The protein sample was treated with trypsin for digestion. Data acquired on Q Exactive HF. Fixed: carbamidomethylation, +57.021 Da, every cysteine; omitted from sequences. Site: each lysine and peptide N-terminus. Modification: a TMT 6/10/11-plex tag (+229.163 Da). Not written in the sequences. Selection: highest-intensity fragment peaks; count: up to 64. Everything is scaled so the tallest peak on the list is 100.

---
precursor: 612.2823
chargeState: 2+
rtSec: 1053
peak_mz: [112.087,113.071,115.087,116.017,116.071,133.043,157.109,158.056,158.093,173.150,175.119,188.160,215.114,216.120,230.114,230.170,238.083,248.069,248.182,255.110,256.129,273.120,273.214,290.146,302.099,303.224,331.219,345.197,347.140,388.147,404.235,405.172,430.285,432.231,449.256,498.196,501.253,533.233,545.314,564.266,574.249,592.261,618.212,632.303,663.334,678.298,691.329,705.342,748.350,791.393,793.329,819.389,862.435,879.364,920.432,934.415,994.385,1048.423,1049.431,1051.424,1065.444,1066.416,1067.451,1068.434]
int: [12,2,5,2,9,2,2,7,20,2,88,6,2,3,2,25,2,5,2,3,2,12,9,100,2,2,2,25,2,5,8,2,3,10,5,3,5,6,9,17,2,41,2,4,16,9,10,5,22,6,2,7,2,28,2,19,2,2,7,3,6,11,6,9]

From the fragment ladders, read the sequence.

Precursor m/z = 612.2823, charge = 2+, neutral mass = 1222.550 Da.

y series read C-terminus first; origin at water plus a proton (19.018):
y1 175.119: +156.101 = R
y2 290.146: +115.027 = D
y3 405.172: +115.026 = D
y(n) 533.233: +128.061 = possibly Q, or A + G
y(n) 632.303: +99.070 = V
y(n) 879.364: +247.061 = possibly C(+57.02) + S
Mass difference, last y ion to MH+: 344.19 = D with the terminal +229.16

Start at 1.007 (a proton) and follow the b series from the N-terminus:
b1 345.197: +344.190 = D with the terminal +229.16
b2 432.231: +87.034 = S
b3 592.261: +160.030 = C(+57.02)
b4 691.329: +99.068 = V
b5 748.350: +57.021 = G
b6 819.389: +71.039 = A
b7 934.415: +115.026 = D
Step from the last b ion to MH+ less water: 271.13 = possibly D + R

Peptide match DSCVGADDR; calc. mass 1222.545 Da.

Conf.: 0.99
Matched peaks: immonium R-NH3 = 112.09, immonium C(cam) = 133.04, y1-H2O = 157.11, y1-NH3 = 158.09, y1 = 175.12, tag ion = 230.17, int SC = 248.07, y2-NH3 = 273.12, y2 = 290.15, int ADD = 302.10, b1 = 345.20, int SCV = 347.14, y3-NH3 = 388.15, a2 = 404.24, y3 = 405.17, b2 = 432.23, y5 = 533.23, a3 = 564.27, b3-H2O = 574.25, b3 = 592.26, y6 = 632.30, a4 = 663.33, b4 = 691.33, b5 = 748.35, a6 = 791.39, b6 = 819.39, y8 = 879.36, b7 = 934.42